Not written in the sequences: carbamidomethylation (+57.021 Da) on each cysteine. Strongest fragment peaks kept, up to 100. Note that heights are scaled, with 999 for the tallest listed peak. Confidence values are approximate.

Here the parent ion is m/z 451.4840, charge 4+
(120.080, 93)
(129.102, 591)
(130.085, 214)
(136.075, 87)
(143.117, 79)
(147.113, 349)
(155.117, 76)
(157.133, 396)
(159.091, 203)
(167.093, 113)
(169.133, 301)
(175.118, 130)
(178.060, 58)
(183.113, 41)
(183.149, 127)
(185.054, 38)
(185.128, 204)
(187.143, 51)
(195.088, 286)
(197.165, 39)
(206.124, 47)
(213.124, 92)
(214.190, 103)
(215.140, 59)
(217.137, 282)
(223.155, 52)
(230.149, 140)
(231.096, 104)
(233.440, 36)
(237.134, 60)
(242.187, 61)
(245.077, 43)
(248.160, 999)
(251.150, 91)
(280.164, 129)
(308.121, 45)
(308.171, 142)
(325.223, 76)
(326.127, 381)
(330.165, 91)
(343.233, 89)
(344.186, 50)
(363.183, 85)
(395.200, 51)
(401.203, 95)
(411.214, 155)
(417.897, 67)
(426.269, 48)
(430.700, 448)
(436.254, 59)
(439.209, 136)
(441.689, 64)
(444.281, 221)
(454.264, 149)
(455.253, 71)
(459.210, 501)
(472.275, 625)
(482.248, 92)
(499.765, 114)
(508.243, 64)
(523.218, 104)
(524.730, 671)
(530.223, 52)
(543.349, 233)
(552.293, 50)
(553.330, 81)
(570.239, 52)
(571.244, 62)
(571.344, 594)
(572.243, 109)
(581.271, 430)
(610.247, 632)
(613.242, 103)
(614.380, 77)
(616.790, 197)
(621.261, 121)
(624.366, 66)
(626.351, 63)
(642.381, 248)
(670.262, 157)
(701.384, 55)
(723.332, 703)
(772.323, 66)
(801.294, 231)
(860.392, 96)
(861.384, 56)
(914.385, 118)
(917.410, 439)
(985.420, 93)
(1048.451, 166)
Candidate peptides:
* KITEVALMGHLSCDTK | high, 99%
Modifications: only the fixed ones
Calculated mass: 1801.9066 Da
Precursor error: +0.1 ppm
Cleavages seen: 14 of 15
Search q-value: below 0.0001
Protein match: Apolipoprotein B-100 (APOB, P04114)
Position in protein: 1100-1115
Taxon: Homo sapiens
Order not shown by the fragments: K1-I2
Annotated peaks: [(147.113, "y1"), (248.160, "y2"), (363.183, "y3"), (523.218, "y4"), (610.247, "y5"), (723.332, "y6"), (860.392, "y7"), (430.700, "y7++"), (917.410, "y8"), (459.210, "y8++"), (1048.451, "y9"), (524.730, "y9++"), (581.271, "y10++"), (616.790, "y11++"), (242.187, "b2"), (343.233, "b3"), (472.275, "b4"), (571.344, "b5"), (642.381, "b6"), (129.102, "y1-H2O"), (130.085, "y1-NH3"), (230.149, "y2-H2O"), (325.223, "b3-H2O"), (454.264, "b4-H2O"), (455.253, "b4-NH3"), (553.330, "b5-H2O"), (624.366, "b6-H2O"), (214.190, "a2"), (444.281, "a4"), (543.349, "a5"), (157.133, "internal AL-CO"), (167.093, "internal GH-CO"), (185.128, "internal AL"), (187.143, "internal IT-CO"), (195.088, "internal GH"), (215.140, "internal IT"), (223.155, "internal HL-CO"), (231.096, "internal TE"), (251.150, "internal HL"), (308.171, "internal GHL"), (326.127, "internal MGH"), (330.165, "internal TEV"), (395.200, "internal GHLS"), (401.203, "internal TEVA"), (439.209, "internal LMGH")]

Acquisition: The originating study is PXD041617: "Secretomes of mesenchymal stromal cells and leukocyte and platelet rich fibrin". Taxonomy: Homo sapiens. Sample details: material: L-PRF conditioned medium; extract: conditioned medium, 3 kDa ultrafiltration. Protease for the digest: trypsin. Acquisition: HCD on LTQ Orbitrap Elite.